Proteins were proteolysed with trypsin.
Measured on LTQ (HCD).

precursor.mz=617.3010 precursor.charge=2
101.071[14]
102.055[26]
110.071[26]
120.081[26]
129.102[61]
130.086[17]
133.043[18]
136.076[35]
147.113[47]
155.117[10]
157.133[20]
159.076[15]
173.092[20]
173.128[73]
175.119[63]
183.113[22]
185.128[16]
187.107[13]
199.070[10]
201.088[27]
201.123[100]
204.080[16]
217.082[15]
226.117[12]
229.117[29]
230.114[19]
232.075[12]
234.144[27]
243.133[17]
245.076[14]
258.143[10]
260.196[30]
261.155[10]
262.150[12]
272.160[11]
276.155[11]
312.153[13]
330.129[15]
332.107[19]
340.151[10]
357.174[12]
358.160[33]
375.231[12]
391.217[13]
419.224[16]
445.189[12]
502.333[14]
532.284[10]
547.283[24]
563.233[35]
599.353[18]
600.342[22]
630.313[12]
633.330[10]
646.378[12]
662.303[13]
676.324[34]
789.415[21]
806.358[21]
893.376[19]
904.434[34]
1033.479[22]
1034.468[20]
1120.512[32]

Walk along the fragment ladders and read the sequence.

From precursor m/z 617.3010 and charge 2+, the neutral mass comes to 1232.587 Da.

The y ladder begins at 19.018 (water plus a proton) and is read from the C-terminus:
y1 147.113: +128.095 = K
y2 234.144: +87.031 = S
y4 419.224: +185.080 = a gap that could be A + N, or G + Q
y5 547.283: +128.059 = Q
y6 676.324: +129.041 = E
y7 789.415: +113.091 = L/I
y8 904.434: +115.019 = D
y9 1033.479: +129.045 = E
y10 1120.512: +87.033 = S
From the end of the y ladder to the whole peptide (MH+): 113.08 = L/I

b ions: N-terminus first, starting mass one proton (1.007):
b2 201.123: +200.116 = a gap that could be L/I + S, or T + V
b4 445.189: +244.066 = a gap that could be D + E

Sequence with mass gaps: LSEDLEQ[185.080]SK. L stands for leucine or isoleucine, which have the same mass.

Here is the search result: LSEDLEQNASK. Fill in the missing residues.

185.080 Da is NA, whose residues add up to 185.080.
Calculated mass 1232.588 Da; observed 1232.587 Da.

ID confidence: 99%
Fragment assignments: 101.071: Q immonium; 102.055: E immonium; 129.102: y1-H2O; 130.086: y1-NH3; 147.113: y1; 173.128: a2; 183.113: b2-H2O; 201.123: b2; 234.144: y2; 312.153: b3-H2O; 332.107: int SED; 340.151: int EDL-H2O; 358.160: int EDL; 419.224: y4; 445.189: b4; 547.283: y5; 676.324: y6; 789.415: y7; 904.434: y8; 1033.479: y9; 1120.512: y10